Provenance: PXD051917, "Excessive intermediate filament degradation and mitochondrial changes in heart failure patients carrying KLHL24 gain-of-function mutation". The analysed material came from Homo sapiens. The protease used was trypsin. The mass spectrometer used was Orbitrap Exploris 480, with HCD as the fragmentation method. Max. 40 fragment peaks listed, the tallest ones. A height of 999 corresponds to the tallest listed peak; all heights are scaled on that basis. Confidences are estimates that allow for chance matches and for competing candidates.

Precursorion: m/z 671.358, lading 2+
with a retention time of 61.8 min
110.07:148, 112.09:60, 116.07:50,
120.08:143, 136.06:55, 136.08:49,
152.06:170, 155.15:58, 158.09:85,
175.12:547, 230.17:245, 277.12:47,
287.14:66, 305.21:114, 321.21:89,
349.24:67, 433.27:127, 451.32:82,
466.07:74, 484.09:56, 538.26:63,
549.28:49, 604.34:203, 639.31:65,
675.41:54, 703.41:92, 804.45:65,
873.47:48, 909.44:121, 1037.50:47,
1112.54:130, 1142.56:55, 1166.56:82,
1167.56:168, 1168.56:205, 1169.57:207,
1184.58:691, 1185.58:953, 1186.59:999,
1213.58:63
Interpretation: [+304.2071]-QGNVTSFER
Assignment confidence: very strong, 99%
Modified residues: a TMTpro tag on the N-terminus | Molecular formula: C51[13C]7H93N15[15N]2O19 | Share of listed intensity explained: 28% | From protein: Magnesium transporter MRS2 homolog, mitochondrial (MRS2, Q9HD23) | Protein positions: 94-102 | Measured neutral mass: 1340.701 Da | Stretches of unproven order: G2-N3, S6-E8
Fragment ions:
110.07:148 unknown, 112.09:60 immonium R-NH3, 116.07:50 unknown,
120.08:143 immonium F, 136.06:55 unknown, 136.08:49 unknown,
152.06:170 unknown, 155.15:58 unknown, 158.09:85 y1-NH3,
175.12:547 y1, 230.17:245 unknown, 277.12:47 unknown,
287.14:66 y2-NH3, 305.21:114 tag ion, 321.21:89 unknown,
349.24:67 unknown, 433.27:127 b1, 451.32:82 unknown,
466.07:74 unknown, 484.09:56 unknown, 538.26:63 y4,
549.28:49 unknown, 604.34:203 b3, 639.31:65 y5,
675.41:54 a4, 703.41:92 b4, 804.45:65 b5,
873.47:48 b6-H2O, 909.44:121 y8, 1037.50:47 unknown,
1112.54:130 unknown, 1142.56:55 unknown, 1166.56:82 unknown,
1167.56:168 unknown, 1168.56:205 unknown, 1169.57:207 unknown,
1184.58:691 unknown, 1185.58:953 unknown, 1186.59:999 unknown,
1213.58:63 unknown